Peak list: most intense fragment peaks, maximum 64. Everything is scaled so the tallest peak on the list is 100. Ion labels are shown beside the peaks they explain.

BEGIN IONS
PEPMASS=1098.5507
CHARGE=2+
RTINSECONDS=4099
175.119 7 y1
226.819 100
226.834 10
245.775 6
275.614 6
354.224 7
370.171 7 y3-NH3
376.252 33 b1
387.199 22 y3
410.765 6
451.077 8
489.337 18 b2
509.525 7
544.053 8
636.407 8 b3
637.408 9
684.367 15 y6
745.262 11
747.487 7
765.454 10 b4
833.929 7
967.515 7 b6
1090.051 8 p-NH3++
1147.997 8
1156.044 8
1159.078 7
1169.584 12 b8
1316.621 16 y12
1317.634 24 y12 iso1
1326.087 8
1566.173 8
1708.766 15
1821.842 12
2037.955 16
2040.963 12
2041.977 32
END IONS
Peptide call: [TMTpro]-ALFEDSAMSQQPTVPDR - confident
PTMs: a TMTpro tag on the N-terminus
Elemental formula: C88[13C]7H151N23[15N]2O32S
Monoisotopic mass: 2195.0853 Da
Explained intensity: 37%
Cleavages seen: 10 of 16
Neutral mass: 2195.087 Da

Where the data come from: Protease for the digest: trypsin. Instrument: Orbitrap Fusion Lumos.